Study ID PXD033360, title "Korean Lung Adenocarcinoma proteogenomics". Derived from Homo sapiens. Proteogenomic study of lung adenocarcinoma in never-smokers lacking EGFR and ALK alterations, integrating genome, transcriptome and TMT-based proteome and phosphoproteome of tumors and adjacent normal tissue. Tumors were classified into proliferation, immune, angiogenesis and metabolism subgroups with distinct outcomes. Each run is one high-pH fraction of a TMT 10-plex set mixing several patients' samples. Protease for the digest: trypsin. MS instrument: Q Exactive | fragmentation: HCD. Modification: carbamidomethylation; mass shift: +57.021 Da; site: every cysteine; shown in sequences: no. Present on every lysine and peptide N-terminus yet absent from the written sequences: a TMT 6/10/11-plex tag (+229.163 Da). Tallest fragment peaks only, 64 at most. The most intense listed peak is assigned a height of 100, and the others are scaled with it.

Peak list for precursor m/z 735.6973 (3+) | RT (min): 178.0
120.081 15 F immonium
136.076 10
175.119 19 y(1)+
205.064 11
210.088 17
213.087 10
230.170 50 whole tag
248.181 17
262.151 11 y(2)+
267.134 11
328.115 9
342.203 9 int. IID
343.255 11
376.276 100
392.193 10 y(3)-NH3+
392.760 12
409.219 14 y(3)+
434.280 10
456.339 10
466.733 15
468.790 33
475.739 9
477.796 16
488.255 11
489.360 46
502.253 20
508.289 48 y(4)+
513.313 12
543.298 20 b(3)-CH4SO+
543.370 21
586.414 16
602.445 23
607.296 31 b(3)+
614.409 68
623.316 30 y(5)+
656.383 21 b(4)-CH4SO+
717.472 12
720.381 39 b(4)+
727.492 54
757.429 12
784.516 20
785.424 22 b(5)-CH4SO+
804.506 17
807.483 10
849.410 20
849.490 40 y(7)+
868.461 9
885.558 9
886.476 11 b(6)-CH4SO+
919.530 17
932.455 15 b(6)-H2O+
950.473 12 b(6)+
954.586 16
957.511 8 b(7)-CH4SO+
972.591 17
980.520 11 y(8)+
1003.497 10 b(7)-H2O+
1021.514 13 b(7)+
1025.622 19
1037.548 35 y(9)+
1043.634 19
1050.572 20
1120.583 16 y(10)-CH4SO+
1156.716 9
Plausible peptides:
#1 M(+15.99)TELETAM(+15.99)GMIIDVFSR (99%)
Modifications: oxidation on M1 and oxidation on M8; Molecular formula: C91[13C]4H158N21[15N]O31S3; Calculated monoisotopic mass: 2204.0730 Da; Cleavages seen: 12 of 16; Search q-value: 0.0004; Species: Homo sapiens; Order not shown by the fragments: M1-E3, E5-T6